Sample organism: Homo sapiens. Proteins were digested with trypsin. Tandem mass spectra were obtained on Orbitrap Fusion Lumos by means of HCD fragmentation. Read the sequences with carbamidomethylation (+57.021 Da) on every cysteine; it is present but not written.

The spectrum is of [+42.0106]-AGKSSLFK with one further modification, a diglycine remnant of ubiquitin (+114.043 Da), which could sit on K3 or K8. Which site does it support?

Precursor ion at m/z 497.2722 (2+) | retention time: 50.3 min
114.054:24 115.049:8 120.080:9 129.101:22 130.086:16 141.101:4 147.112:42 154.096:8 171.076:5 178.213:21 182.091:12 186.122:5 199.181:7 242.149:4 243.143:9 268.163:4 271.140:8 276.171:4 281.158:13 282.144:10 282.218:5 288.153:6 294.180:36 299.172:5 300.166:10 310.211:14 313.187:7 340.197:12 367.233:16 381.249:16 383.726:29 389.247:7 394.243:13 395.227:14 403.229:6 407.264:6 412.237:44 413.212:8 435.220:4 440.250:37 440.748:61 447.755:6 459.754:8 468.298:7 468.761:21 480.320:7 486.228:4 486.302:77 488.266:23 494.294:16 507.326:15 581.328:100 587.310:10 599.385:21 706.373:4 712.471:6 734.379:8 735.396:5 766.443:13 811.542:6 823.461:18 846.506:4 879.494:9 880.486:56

y1 at 147.112, y2 at 294.180 and y5 at 581.328 will fit K3 but will not fit K8. The modification resides on K3; written in full, [+42.0106]-AGK[+114.0429]SSLFK.

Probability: 99%
Fragment matches:
mz,ion
581.328,y5
440.748,y7++
880.486,y7
412.237,y6++
147.112,y1
294.180,y2
114.054,b1
488.266,p-H2O++
129.101,y1-H2O
823.461,y6
494.294,y4
130.086,y1-NH3
300.166,internal-GK[+114.0429]
120.080,imm(F)
413.212,b3
407.264,y3
288.153,internal-SSL
403.229,y6-H2O++
171.076,b2
276.171,y2-H2O
435.220,internal-SSLF